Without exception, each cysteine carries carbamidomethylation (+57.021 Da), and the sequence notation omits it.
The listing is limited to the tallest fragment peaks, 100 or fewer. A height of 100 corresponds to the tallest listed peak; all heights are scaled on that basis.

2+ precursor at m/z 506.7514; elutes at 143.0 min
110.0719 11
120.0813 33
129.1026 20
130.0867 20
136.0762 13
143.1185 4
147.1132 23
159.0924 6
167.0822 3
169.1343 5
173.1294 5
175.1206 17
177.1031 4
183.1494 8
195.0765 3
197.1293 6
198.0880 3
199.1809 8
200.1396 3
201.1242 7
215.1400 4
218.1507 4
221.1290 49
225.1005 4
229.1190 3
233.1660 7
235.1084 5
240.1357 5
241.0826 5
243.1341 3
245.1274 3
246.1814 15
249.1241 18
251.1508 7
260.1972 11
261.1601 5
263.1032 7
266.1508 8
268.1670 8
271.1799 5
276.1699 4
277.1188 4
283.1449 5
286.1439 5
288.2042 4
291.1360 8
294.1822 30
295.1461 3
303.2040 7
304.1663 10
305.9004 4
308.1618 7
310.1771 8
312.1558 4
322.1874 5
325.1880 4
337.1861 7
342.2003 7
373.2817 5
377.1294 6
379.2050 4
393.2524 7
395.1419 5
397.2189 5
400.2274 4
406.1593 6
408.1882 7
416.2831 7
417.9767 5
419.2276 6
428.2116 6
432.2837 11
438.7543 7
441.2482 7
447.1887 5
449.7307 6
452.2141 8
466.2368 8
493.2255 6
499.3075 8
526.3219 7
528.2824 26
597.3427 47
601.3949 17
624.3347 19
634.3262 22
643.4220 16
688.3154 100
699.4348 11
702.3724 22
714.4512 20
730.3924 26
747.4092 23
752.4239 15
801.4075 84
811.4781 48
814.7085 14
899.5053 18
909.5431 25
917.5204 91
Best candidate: NPLCSFFK
Match confidence: confident, 99%
Monoisotopic mass: 1011.4848 Da
Precursor error: +3.4 ppm
Intensity explained: 29%
Bond coverage: 7 of 7
Taxon: Toxoplasma gondii
Observed mass: 1011.488 Da
Order not shown by the fragments: none
Assigned peaks: 120.08 [immonium F] | 129.10 [y(1)-H2O] | 130.09 [y(1)-NH3] | 147.11 [y(1)] | 195.08 [b(2)-NH3] | 276.17 [y(2)-H2O] | 294.18 [y(2)] | 308.16 [b(3)-NH3] | 325.19 [b(3)] | 377.13 [internal CSF-H2O] | 395.14 [internal CSF] | 441.25 [y(3)] | 449.73 [y(7)++] | 528.28 [y(4)] | 688.32 [y(5)] | 801.41 [y(6)]

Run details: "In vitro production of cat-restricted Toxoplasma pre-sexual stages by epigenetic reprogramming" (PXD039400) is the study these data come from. Species listed for the study: Homo sapiens and Toxoplasma gondii RH. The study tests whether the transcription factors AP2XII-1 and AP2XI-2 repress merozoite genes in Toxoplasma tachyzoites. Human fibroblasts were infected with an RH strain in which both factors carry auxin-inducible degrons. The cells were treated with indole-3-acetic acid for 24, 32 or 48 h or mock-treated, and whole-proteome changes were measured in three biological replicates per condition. Sample details: strain: RH AP2XII-1 mAID / AP2XI-2 mAID; material: infected human foreskin fibroblast cells; genotype: AP2XII-1 and AP2XI-2 conditional double knockdown (auxin-inducible degron); treatment: indole-3-acetic acid (AP2 depletion); time: 48 h; medium: DMEM with 10% fetal bovine serum. The enzyme used for digestion was trypsin. Mass spectrometer used: Q Exactive HF.